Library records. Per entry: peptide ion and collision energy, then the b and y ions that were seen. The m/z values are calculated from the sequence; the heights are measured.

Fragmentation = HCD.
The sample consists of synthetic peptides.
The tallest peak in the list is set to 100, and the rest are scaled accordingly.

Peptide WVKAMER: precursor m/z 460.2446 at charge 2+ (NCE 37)
175.119	54	y1
286.155	2	b2
304.162	9	y2
317.671	7	y5^2
367.205	4	y6^2
435.202	15	y3
506.239	79	y4
634.334	100	y5
733.403	39	y6

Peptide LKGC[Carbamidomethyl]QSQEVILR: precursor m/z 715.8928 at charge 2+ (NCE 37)
175.119	23	y1
242.186	10	b2
288.203	9	y2
299.208	3	b3
401.287	9	y3
500.355	13	y4
629.398	8	y5
659.351	31	y11^2
757.457	10	y6
844.489	33	y7
931.430	1	b8
972.547	18	y8
1030.499	3	b9
1132.578	15	y9
1143.583	1	b10
1189.599	100	y10
1317.694	2	y11

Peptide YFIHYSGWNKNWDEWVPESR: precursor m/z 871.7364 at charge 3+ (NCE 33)
175.119	9	y1
262.151	36	y2
311.139	32	b2
391.194	2	y3
424.223	2	b3
488.246	100	y4
561.282	18	b4
587.315	27	y5
705.833	6	b11^2
723.344	3	y11^2
724.345	12	b5
773.394	33	y6
780.365	1	y12^2
811.377	6	b6
856.386	5	b13^2
868.399	5	b7
873.405	4	y13^2
902.437	37	y7
945.432	7	y15^2
1017.464	34	y8
1026.964	9	y16^2
1054.478	6	b8
1095.493	8	y17^2
1152.035	1	y18^2
1168.521	7	b9
1203.543	28	y9
1296.616	2	b10
1317.586	20	y10
1445.681	2	y11

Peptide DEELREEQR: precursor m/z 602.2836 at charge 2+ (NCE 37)
175.119	44	y1
245.077	47	b2
303.178	35	y2
359.186	6	y5^2
374.119	26	b3
415.728	66	y6^2
432.220	16	y3
480.249	30	y7^2
544.770	100	y8^2
561.263	31	y4
643.305	7	b5
772.347	8	b6
901.390	24	b7
1029.448	15	b8

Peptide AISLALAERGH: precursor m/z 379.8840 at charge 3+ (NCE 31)
156.077	17	y1
185.128	37	b2
213.098	6	y2
272.160	49	b3
285.143	7	y5^2
341.685	23	y6^2
369.199	9	y3
377.204	27	y7^2
385.245	3	b4
433.746	6	y8^2
477.262	9	y9^2
498.242	25	y4
569.279	100	y5
682.363	62	y6
753.400	94	y7
866.484	1	y8

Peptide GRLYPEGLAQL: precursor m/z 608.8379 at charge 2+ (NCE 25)
132.102	6	y1
260.160	34	y2
327.214	3	b3
331.198	14	y3
387.201	7	b7^2
443.743	55	b8^2
479.261	58	b9^2
490.277	42	b4
501.303	3	y5
543.291	29	b10^2
587.330	2	b5
716.373	15	b6
727.398	22	y7
773.394	27	b7
886.478	89	b8
890.462	1	y8
957.515	100	b9
1085.574	18	b10

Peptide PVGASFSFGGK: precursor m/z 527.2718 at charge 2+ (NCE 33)
147.113	2	y1
197.128	27	b2
204.134	4	y2
254.150	9	b3
261.156	10	y3
325.187	5	b4
408.224	10	y4
495.256	11	y5
642.325	6	y6
729.357	14	y7
800.394	6	y8
857.415	100	y9
956.484	30	y10

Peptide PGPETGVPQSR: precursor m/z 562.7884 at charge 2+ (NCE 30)
155.081	20	b2
175.119	4	y1
252.134	3	b3
262.151	2	y2
381.177	24	b4
390.210	2	y3
482.225	7	b5
485.751	100	y9^2
487.262	99	y4
514.262	21	y10^2
539.246	4	b6
586.331	11	y5
638.314	17	b7
643.352	61	y6
744.400	81	y7
873.442	23	y8
970.495	21	y9
1027.517	45	y10

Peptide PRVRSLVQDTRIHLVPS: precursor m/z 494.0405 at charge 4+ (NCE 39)
106.050	4	y1
203.103	100	y2
254.161	2	b2
255.169	2	b4^2
298.685	2	b5^2
404.761	1	b7^2
436.921	8	b11^3
468.791	2	b8^2
474.616	3	b12^3
520.302	67	b13^3
526.304	34	b9^2
557.997	31	b14^3
591.020	7	b15^3
654.878	2	b11^2
711.420	2	b12^2
779.950	7	b13^2
836.492	2	b14^2
1051.601	1	b9